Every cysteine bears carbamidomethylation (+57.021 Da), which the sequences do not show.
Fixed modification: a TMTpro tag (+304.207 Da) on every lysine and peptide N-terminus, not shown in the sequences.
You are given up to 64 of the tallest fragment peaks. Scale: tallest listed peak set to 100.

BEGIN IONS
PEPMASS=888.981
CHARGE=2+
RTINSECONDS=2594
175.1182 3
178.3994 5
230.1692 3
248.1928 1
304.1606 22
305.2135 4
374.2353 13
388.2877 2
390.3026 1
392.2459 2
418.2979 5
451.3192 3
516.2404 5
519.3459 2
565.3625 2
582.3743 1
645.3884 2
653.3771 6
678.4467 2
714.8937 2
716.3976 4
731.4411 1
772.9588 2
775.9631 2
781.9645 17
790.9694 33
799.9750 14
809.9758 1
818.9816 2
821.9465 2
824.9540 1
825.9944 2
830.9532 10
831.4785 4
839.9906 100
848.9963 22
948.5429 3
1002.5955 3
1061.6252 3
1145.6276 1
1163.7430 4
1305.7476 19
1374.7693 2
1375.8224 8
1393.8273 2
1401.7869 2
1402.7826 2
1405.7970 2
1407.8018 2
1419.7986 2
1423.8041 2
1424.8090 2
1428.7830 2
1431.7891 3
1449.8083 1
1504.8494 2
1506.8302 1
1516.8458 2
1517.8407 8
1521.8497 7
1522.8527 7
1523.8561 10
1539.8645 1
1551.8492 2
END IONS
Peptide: S(+79.97)PFLKPDER
Confidence: 0.99
Competing matches: none close
PTMs: phosphorylation on S1; Formula: C65[13C]14H128N15[15N]4O24P; Intensity explained: 45%; Cleavages seen: 6 of 8; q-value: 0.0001; From protein: Splicing factor, arginine/serine-rich 19 (SCAF1, Q9H7N4); Organism: Homo sapiens; Precursor neutral mass: 1775.947 Da
Marked peaks: 175.12 is y1 | 304.16 is y2 | 305.21 is cleaved tag | 516.24 is y4 | 582.37 is b5-H3PO4^2 | 645.39 is KPD internal | 653.38 is y8^2 | 731.44 is b4-H3PO4 | 839.99 is parent-H3PO4^2 | 948.54 is y5 | 1002.60 is PFLKPD internal | 1061.63 is y6 | 1163.74 is b5-H3PO4 | 1305.75 is y8 | 1375.82 is b7-H3PO4

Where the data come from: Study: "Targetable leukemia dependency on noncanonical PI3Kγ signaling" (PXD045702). Derived from Homo sapiens. Sample conditions: extract: phosphopeptide enrichment (Fe-NTA). Enzymatic digestion was performed using trypsin. Spectra from Orbitrap Fusion Lumos, fragmentation method HCD.